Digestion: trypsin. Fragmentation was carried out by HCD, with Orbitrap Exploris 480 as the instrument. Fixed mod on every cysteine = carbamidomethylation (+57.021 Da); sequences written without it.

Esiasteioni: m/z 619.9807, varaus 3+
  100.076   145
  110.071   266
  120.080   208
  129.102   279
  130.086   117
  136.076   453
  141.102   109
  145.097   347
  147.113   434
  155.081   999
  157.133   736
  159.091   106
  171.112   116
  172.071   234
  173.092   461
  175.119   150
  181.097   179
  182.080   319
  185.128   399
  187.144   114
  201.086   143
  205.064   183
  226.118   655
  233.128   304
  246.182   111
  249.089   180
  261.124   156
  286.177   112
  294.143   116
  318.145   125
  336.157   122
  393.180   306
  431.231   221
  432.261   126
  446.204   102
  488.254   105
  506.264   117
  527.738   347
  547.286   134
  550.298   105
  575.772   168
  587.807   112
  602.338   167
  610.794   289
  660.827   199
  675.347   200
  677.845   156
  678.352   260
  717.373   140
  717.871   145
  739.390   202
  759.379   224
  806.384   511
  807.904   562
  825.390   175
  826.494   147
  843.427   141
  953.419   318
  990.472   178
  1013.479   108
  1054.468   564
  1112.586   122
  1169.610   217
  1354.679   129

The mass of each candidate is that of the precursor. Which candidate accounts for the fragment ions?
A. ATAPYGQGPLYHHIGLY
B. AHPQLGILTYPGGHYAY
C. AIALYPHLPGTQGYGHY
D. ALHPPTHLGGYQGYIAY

Candidate A: ATAPYGQGPLYHHIGLY. Matches (b and y ions) = 11 for A, 1 for B, 2 for C and 2 for D.

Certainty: 99%
Fragment matches: y1+ at 182.08, y5+ at 602.34, y6+ at 739.39, y9+ at 1112.59, y10+ at 1169.61, y12+ at 1354.68, y12++ at 677.85, y13++ at 759.38, y14++ at 807.90, y15++ at 843.43, b2+ at 173.09, b2-H2O+ at 155.08, b3-H2O+ at 226.12, b9-H2O+ at 825.39, a2+ at 145.10, internal-PYG at 318.15, internal-GPLY at 431.23, internal-PYGQ at 446.20, imm(H) at 110.07, imm(Y) at 136.08